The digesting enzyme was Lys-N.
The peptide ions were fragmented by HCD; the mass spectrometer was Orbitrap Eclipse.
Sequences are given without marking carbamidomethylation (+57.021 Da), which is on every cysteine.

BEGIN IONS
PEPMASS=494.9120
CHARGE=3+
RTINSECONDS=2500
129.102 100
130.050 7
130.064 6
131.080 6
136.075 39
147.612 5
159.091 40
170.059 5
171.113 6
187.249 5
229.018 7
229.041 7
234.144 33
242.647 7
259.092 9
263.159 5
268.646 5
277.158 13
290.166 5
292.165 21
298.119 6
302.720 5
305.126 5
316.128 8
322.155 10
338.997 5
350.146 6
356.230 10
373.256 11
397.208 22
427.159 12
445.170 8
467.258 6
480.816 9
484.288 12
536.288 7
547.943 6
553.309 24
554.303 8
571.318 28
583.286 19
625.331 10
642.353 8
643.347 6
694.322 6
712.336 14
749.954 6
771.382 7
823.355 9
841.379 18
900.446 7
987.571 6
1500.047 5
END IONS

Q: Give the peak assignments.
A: y2 +KS at 234.144; y3 +Y at 397.208; y4 +W at 583.286; y5 +E at 712.336; y6 +E at 841.379; b3 +KNL at 356.230; b4 +Q at 484.288; b4++ at 242.647; b5 +S at 571.318; b6 +A at 642.353; b8 +EE at 900.446; y5-H2O at 694.322; y6-H2O at 823.355; b4-NH3 at 467.258; b5-H2O at 553.309; b5-NH3 at 554.303; b5-H2O++ at 277.158; b6-NH3 at 625.331; internal EE at 259.092; internal YK at 292.165; internal EW-H2O at 298.119; internal EW at 316.128; internal EEW-H2O at 427.159; internal EEW at 445.170; immonium Y at 136.075; immonium W at 159.091

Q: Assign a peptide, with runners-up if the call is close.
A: KNLQSAEEWYKS - 99%

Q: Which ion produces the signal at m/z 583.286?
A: The ion y4 accounts for m/z 583.286: the last 4 residues (WYKS), charge 1+.

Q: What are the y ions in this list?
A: y2, y3, y4, y5 and y6.

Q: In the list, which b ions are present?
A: b3, b4, b5, b6 and b8.

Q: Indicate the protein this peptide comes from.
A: Alpha-internexin (INA, Q16352), residues 278 to 289.